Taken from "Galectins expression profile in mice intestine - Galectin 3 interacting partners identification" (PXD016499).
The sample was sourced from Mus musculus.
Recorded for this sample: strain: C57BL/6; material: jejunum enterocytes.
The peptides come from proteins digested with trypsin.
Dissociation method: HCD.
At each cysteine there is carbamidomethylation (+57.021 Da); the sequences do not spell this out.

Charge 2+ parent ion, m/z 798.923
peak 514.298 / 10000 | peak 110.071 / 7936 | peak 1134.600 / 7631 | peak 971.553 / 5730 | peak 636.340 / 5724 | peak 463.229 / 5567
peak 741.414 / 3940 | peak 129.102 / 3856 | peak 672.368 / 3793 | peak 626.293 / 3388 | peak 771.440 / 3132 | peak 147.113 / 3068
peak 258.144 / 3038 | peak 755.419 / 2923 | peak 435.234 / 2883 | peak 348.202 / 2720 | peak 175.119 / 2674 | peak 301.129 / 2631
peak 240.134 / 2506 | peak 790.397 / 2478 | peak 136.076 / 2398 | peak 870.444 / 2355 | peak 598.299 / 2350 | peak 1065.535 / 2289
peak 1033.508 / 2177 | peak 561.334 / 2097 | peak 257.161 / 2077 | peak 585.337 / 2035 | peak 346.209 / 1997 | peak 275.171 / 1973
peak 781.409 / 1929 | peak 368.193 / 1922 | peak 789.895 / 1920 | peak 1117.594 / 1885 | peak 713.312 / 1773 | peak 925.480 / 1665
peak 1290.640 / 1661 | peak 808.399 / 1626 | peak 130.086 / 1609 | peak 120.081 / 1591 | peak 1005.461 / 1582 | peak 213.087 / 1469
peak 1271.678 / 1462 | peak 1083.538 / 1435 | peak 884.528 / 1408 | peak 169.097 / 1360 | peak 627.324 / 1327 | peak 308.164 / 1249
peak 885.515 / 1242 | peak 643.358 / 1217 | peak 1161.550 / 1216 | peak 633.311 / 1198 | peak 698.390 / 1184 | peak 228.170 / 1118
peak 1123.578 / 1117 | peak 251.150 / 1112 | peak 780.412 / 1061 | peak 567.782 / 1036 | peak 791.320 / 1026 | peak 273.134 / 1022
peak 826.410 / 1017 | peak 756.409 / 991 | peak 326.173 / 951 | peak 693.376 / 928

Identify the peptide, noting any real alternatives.
DPLHYSIVSAPAAQK
Match confidence: 0.99

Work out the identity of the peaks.
110.071 [imm. H], 129.102 [y1-H2O], 130.086 [y1-NH3], 136.076 [imm. Y], 147.113 [y1], 169.097 [int. AP], 213.087 [b2], 240.134 [int. APA], 251.150 [int. LH], 257.161 [y2-H2O], 258.144 [y2-NH3], 273.134 [int. HY-CO], 275.171 [y2], 301.129 [int. HY], 308.164 [b3-H2O], 326.173 [b3], 346.209 [y3], 348.202 [int. PLH], 368.193 [int. PAAQ], 435.234 [a4], 463.229 [b4], 514.298 [y5], 585.337 [y6], 598.299 [a5], 626.293 [b5], 636.340 [y12 2+], 672.368 [y7], 741.414 [y14 2+], 771.440 [y8], 808.399 [b7-H2O], 826.410 [b7], 884.528 [y9], 925.480 [b8], 971.553 [y10], 1065.535 [b10-H2O], 1083.538 [b10], 1117.594 [y11-NH3], 1134.600 [y11], 1271.678 [y12]

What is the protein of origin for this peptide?
D-glutamate cyclase, mitochondrial (Dglucy, Q8BH86), residues 281 to 295.

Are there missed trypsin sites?
No missed cleavages.

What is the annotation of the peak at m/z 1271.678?
m/z 1271.678 is due to y12, that is, the last 12 residues (HYSIVSAPAAQK), charge 1+.